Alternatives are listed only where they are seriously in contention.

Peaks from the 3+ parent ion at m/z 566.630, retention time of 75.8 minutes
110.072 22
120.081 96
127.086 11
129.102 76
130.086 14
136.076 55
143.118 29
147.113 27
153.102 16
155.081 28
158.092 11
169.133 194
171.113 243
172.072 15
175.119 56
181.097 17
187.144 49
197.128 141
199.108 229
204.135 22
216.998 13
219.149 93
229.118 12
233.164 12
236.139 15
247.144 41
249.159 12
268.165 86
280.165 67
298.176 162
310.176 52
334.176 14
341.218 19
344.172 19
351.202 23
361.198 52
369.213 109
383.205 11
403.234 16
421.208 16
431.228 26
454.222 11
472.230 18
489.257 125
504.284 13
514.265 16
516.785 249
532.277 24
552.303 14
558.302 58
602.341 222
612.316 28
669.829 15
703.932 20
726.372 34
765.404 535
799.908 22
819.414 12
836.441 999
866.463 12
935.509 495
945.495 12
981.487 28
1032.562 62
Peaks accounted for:
y1 147.113
y2 310.176
y4 552.303
y7 866.463
y8 981.487
y10²⁺ 612.316
y11²⁺ 669.829
y12²⁺ 726.372
y13²⁺ 799.908
b2 247.144
y1-H2O 129.102
y1-NH3 130.086
y3-H2O 421.208
a2 219.149
immonium F 120.081
immonium Y 136.076
Best candidate: VFLDNKDSNLLEYK, 90%
Elemental formula: C77H120N18O25
Monoisotopic mass: 1696.8672 Da
Explained intensity: 12%
Cleavages seen: 9 of 13
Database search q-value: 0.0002
From protein: 40S ribosomal protein S7 (A0A0F7SW97)
Residues: 157-170
Precursor neutral mass: 1696.868 Da
Stretches of unproven order: N5-K6, S8-L10, L11-E12
Likely interfering peptide: TPVAYIQWR/2 at m/z 567.31, with y1 175.119, b2 199.108, b3 298.176, y2 361.198, b4 369.213, y3 489.257, b5 532.277, y4 602.341, y5 765.404, y6 836.441, y7 935.509, y8 1032.562

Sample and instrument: Species: Phaffia rhodozyma. The sample: strain: CBS 6938; genotype: wild type; material: cells; time: 12 h culture; extract: K-ε-GG ubiquitin remnant peptide enrichment. The protease here was trypsin. Note that the data were acquired on Q Exactive HF-X with HCD fragmentation.